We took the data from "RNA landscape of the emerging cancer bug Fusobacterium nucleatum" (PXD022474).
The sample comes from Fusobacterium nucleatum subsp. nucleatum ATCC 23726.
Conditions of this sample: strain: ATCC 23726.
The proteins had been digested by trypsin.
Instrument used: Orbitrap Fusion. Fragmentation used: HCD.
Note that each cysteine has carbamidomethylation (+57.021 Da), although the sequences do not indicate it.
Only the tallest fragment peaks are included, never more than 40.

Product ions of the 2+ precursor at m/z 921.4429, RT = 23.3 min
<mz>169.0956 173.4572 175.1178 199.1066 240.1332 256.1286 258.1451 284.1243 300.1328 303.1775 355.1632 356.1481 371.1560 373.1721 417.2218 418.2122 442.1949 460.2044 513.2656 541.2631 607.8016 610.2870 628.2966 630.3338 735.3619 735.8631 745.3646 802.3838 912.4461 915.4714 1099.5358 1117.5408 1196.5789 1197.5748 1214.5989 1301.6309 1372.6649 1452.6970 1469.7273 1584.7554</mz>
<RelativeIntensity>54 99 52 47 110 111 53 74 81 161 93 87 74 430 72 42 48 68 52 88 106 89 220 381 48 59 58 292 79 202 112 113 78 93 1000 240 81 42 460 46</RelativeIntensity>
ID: KEDPASPW(ox)LGDNVNAGR
Confidence in the match: probable
Not ruled out: none close
PTMs: oxidation on W8; Matched intensity: 94%; Cleavages seen: 13 of 16; Neutral mass: 1840.871 Da
Marked peaks:
y(1)	175.1178
b(2)-H2O	240.1332
int. PAS	256.1286
b(2)	258.1451
int. DPA	284.1243
int. PW(ox)	300.1328
y(3)	303.1775
b(3)-H2O	355.1632
b(3)-NH3	356.1481
int. DPAS	371.1560
b(3)	373.1721
y(4)	417.2218
a(5)	513.2656
b(5)	541.2631
y(11)++	607.8016
b(6)-H2O	610.2870
b(6)	628.2966
y(6)	630.3338
y(14)++	735.3619
y(14)++ iso1	735.8631
y(7)	745.3646
y(8)	802.3838
precursor-H2O++	912.4461
y(9)	915.4714
y(10)-H2O	1099.5358
y(10)	1117.5408
y(11)-H2O	1196.5789
y(11)-NH3	1197.5748
y(11)	1214.5989
y(12)	1301.6309
y(13)	1372.6649
y(14)-NH3	1452.6970
y(14)	1469.7273
y(15)	1584.7554